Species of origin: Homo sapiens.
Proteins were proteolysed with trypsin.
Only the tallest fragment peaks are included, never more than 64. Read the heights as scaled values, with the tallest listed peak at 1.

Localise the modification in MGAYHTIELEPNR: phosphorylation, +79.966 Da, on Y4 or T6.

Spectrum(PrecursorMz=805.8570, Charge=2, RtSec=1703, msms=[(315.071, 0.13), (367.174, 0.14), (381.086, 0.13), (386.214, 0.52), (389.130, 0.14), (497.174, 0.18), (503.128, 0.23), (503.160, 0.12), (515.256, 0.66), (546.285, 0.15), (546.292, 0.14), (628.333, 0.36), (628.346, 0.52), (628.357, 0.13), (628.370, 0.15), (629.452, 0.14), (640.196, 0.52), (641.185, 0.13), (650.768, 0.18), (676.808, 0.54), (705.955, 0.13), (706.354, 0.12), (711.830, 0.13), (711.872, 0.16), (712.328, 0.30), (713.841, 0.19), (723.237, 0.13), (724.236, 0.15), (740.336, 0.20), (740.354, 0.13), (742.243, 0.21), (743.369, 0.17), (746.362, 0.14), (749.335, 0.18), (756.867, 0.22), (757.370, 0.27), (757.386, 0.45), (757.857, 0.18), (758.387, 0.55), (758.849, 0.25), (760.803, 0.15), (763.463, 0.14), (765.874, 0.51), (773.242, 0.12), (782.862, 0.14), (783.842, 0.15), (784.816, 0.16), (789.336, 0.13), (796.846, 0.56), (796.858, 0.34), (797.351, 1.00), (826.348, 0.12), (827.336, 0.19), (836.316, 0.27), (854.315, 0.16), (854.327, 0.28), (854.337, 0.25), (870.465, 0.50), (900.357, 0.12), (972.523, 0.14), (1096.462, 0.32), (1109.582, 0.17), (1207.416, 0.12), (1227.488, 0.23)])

The modification must be on Y4, not on T6, to fit b4 at 503.128 and b5 at 640.196. The modification is placed on Y4, which gives MGAY[Phospho]HTIELEPNR.

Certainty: very high, 99%
Matched peaks: 386.214 (y3), 515.256 (y4), 628.346 (y5), 757.386 (y6), 870.465 (y7), 711.830 (y11^2), 740.336 (y12^2), 503.128 (b4), 640.196 (b5), 854.327 (b7), 1096.462 (b9), 740.354 (y6-NH3), 546.285 (y9-NH3^2), 723.237 (b6-H2O), 836.316 (b7-H2O), 756.867 (precursor-H3PO4^2), 796.846 (precursor-H2O^2), 797.351 (precursor-NH3^2), 757.370 (precursor-H3PO4^2 13C)